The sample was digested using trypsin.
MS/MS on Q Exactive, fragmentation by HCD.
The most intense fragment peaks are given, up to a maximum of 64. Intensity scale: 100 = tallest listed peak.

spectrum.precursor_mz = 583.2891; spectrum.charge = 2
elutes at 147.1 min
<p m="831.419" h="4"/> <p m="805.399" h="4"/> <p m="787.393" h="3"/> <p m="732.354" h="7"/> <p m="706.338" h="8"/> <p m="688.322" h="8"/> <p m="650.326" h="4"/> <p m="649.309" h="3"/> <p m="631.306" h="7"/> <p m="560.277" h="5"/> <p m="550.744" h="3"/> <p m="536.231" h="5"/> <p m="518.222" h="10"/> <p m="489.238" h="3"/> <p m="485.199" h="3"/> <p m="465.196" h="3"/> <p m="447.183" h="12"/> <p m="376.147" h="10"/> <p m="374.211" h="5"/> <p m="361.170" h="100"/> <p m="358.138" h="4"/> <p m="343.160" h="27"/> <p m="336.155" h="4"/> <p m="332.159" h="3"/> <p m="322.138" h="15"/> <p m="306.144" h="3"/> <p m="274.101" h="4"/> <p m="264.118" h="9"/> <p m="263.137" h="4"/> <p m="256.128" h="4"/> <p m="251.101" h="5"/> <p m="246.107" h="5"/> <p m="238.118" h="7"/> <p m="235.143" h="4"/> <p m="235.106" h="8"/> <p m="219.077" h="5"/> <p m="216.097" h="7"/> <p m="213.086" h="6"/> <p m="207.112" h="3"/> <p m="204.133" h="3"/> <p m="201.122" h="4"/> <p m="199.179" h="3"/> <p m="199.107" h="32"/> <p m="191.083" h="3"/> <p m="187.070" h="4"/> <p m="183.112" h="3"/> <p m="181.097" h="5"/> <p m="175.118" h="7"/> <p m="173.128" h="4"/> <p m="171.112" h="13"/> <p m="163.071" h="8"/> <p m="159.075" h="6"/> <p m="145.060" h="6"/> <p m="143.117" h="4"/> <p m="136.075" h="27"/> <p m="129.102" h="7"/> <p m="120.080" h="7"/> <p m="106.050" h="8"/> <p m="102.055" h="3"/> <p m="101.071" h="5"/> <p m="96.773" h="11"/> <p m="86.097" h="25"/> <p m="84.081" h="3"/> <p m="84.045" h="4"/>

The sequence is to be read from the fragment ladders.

Neutral mass 1164.564 Da (precursor m/z 583.2891, 2+).

y series, read from the C-terminus, starting from water plus a proton (19.018):
y1 106.050: +87.032 = S
y2 163.071: +57.021 = G
y3 264.118: +101.047 = T
y4 361.170: +97.052 = P
Mass difference, last y ion to MH+: 804.40 = a gap, not read here

Reading the b ions from the N-terminus, with a proton (1.007) as the start:
b? 465.196: +464.189 = a gap, not read here
b? 536.231: +71.035 = A
b? 649.309: +113.078 = L/I
b? 706.338: +57.029 = G
b? 805.399: +99.061 = V

Together the steps give <464.189>ALGVPTGS, with each open stretch written as its mass. Any L could be I.

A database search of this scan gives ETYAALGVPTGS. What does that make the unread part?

ETYA accounts for the 464.189 gap (calc. 464.191).
The whole peptide comes to 1164.566 Da, against 1164.564 measured.

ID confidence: near certain, 99%
Matched peaks:
y4	361.17
internal PT	199.11
y4-H2O	343.16
imm. Y	136.08
imm. L/I	86.10
internal LG	171.11
b4-H2O	447.18
b5-H2O	518.22
b3-H2O	376.15
y3	264.12
b7-H2O	688.32
y1	106.05
y2	163.07
internal YA	235.11
b7	706.34
internal PTG-H2O	238.12
b6-H2O	631.31
y2-H2O	145.06
internal TG	159.08
b2-H2O	213.09
internal PT-H2O	181.10
b5	536.23
y3-H2O	246.11
imm. E-H2O	84.05
internal PTG	256.13
b8	805.40
internal TYA	336.16
internal LG-CO	143.12
b4	465.20
a1	102.06
b6	649.31
b8-H2O	787.39
internal YAA	306.14
internal YA-CO	207.11